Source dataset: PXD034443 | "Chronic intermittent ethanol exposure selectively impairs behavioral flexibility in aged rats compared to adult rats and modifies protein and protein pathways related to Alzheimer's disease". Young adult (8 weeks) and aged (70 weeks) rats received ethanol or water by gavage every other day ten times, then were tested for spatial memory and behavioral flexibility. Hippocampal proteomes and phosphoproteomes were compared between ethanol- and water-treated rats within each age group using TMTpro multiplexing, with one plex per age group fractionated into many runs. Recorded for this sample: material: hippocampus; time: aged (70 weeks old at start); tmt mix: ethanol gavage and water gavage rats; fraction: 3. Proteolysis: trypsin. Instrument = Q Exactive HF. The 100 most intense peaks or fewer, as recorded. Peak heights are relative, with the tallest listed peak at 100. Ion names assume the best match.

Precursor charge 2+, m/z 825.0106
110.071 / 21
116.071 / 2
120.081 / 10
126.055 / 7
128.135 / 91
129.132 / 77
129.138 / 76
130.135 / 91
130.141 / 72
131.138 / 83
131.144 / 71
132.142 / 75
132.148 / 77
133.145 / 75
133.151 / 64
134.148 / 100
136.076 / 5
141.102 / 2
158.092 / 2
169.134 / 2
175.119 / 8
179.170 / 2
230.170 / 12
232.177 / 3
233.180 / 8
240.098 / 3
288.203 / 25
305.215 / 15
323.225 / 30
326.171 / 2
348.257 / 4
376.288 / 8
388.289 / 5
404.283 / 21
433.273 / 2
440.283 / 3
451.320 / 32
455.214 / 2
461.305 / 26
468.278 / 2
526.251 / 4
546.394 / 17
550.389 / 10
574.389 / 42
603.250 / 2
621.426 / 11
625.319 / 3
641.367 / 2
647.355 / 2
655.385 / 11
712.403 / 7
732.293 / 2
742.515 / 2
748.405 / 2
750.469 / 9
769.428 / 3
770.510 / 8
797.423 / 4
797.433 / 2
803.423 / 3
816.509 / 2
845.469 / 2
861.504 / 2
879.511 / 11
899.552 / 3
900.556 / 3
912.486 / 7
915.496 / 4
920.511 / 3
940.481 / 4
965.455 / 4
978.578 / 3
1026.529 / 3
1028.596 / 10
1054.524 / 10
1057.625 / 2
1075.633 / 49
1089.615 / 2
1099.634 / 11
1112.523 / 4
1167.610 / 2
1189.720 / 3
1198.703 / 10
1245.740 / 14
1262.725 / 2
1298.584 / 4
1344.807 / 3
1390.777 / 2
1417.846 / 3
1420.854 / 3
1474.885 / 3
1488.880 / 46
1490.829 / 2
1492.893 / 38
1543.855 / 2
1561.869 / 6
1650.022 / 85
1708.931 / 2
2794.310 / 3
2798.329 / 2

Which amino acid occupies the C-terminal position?
K = lysine.

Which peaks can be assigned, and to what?
134.148 -> tag reporter, 130.135 -> tag reporter, 128.135 -> tag reporter, 131.138 -> tag reporter, 129.132 -> tag reporter, 132.148 -> tag reporter, 129.138 -> tag reporter, 133.145 -> tag reporter, 132.142 -> tag reporter, 130.141 -> tag reporter, 131.144 -> tag reporter, 133.151 -> tag reporter, 1075.633 -> y7, 574.389 -> b3, 451.320 -> y1, 461.305 -> b2, 404.283 -> b1, 546.394 -> a3, 305.215 -> intact tag, 1245.740 -> y9, 1099.634 -> b8, 879.511 -> y5, 621.426 -> y3, 1198.703 -> b9, 550.389 -> y2, 1028.596 -> b7, 750.469 -> y4, 376.288 -> a1, 770.510 -> b5, 526.251 -> internal PVEEA, 900.556 -> b6 isotope, 899.552 -> b6, 978.578 -> y6, 625.319 -> internal PVEEAV, 1057.625 -> y7-H2O, 742.515 -> a5, 455.214 -> internal PVEE, 326.171 -> internal PVE, 861.504 -> y5-H2O

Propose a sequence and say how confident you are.
1. (+304.21)-VGLPVEEAVK(+304.21) | confident, 99%

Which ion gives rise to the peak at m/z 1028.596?
You are looking at b7 at m/z 1028.596, which corresponds to the first 7 residues (VGLPVEE), charge 1+.

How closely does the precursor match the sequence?
The calculated m/z comes out at 825.0101, for an error of +0.6 ppm.

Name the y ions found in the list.
y1, y2, y3, y4, y5, y6, y7 and y9.